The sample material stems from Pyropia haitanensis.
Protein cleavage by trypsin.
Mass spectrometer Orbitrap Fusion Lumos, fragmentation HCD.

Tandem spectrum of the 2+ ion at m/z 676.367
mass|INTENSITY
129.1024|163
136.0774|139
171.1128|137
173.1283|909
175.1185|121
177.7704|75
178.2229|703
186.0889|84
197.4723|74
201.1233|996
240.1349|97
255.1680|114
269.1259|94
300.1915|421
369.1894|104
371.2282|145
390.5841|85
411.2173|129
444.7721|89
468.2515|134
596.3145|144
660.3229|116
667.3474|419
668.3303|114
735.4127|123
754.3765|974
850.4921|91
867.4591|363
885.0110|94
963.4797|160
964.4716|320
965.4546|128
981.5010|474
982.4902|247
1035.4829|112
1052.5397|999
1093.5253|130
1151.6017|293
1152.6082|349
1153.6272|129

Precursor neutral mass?
Subtract 1.00728 from the m/z and multiply the result by 2: 1350.719 Da.

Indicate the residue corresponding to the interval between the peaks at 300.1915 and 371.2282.
A difference of 71.0367 is observed; it matches alanine (A), residue mass 71.0371.

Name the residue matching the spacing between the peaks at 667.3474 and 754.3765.
A difference of 87.0291 is observed; it matches serine (S), residue mass 87.0320.

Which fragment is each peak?
411.2173 [y3+ +TYK], 596.3145 [y5+ +AN], 667.3474 [y6+ +A], 754.3765 [y7+ +S], 867.4591 [y8+ +L], 981.5010 [y9+ +N], 1052.5397 [y10+ +A], 1151.6017 [y11+ +V], 201.1233 [b2+ +SL], 300.1915 [b3+ +V], 371.2282 [b4+ +A], 129.1024 [y1-H2O+], 963.4797 [y9-H2O+], 964.4716 [y9-NH3+], 468.2515 [b5-NH3+], 173.1283 [a2+], 171.1128 [internal VA], 186.0889 [internal AN], 136.0774 [imm Y], 1152.6082 [y11+ iso1]

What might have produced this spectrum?
SLVANLSAANTYK
P(correct): 0.99

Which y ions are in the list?
y3, y5, y6, y7, y8, y9, y10 and y11.

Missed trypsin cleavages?
None.

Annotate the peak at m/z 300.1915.
The m/z 300.1915 peak is b3+, meaning the first 3 residues (SLV), charge 1+.

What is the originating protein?
Uncharacterized protein (I4F81_006778, A0ACC3C366, Pyropia yezoensis), residues 143 to 155.